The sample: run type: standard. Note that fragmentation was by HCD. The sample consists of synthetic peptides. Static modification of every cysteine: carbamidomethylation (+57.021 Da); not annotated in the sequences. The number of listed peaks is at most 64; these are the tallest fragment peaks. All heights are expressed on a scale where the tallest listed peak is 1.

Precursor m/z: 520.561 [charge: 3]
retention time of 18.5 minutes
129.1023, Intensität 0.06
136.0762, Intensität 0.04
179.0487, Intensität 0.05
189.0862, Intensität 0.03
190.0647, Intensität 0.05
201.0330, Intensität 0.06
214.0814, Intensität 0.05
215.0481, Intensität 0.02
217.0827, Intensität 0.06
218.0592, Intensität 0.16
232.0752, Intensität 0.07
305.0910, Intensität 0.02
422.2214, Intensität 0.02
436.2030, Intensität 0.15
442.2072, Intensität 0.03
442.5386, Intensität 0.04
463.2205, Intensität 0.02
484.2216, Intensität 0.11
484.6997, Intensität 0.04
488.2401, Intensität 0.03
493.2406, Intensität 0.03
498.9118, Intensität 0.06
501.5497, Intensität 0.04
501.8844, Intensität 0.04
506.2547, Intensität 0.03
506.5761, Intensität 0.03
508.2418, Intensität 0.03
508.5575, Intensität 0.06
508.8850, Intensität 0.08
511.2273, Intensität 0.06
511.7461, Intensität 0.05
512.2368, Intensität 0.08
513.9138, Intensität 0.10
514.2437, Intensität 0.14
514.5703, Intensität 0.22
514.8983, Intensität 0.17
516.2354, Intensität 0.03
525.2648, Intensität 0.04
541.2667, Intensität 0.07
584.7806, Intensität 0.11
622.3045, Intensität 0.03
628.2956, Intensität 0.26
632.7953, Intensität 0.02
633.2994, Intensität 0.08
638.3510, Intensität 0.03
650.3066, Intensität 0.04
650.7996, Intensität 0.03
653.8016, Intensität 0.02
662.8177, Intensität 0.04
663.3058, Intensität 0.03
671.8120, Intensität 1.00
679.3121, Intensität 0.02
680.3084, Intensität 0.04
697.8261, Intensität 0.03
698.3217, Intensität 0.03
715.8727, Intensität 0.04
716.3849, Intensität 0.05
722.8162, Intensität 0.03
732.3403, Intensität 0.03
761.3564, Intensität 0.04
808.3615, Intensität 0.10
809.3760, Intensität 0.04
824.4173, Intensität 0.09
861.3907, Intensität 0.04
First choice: GCSSSGVRFCSAER
P(correct): 90%
Share of listed intensity explained: 36%
Cleavages seen: 5 of 13
Neutral mass: 1558.661 Da
Residues whose order the peaks leave open: G1-C2, G6-V7, R8-R14
Assigned peaks:
190.0647  a2
218.0592  b2
305.0910  b3
463.2205  y7++
541.2667  y9++
584.7806  y10++
628.2956  y11++
671.8120  y12++